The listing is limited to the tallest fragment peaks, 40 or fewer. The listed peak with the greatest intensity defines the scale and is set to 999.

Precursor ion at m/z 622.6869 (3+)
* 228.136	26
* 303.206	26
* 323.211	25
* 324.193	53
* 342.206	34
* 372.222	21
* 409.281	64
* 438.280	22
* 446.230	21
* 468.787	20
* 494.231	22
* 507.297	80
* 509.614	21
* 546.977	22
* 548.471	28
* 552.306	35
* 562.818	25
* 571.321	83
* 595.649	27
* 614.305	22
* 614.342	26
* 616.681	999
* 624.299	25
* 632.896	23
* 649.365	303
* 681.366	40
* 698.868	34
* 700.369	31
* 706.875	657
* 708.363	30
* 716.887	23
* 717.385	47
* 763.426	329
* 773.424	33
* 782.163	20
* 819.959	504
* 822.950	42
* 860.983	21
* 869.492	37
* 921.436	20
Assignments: b_2 (228.136); y_3 (303.206); b_3-H2O (323.211); b_3-NH3 (324.193); int. LLN[Deamidated] (342.206); y_10^2+ (507.297); y_16^3+ (546.977); b_5-NH3 (552.306); y_11^2+ (571.321); precursor-H2O^3+ (616.681); y_13^2+ (649.365); b_13-H2O^2+ (681.366); y_14^2+ (706.875); b_14-H2O^2+ (716.887); b_14-NH3^2+ (717.385); y_15^2+ (763.426); b_15-H2O^2+ (773.424); y_16^2+ (819.959); b_16-H2O^2+ (822.950); y_17-NH3^2+ (860.983); y_17^2+ (869.492)
Rank 1: QVLLN[Deamidated]GVQPSRADALVGK
Match probability: 0.90
Chemical formula: C81H140N24O26 | Error: +1.0 ppm | Protein: Complement C3 (C3, Q2UVX4) | Residues the ladder does not order: G6-V7, P9-L15, V16-K18

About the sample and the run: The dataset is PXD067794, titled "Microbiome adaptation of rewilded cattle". Sample origin: Bos taurus. Conditions of this sample: material: feces; setting: rewilded free-ranging herd, forest and coastal foraging; extract: microbial cell protein, in-gel tryptic digest. Enzyme: trypsin. MS instrument: timsTOF Pro.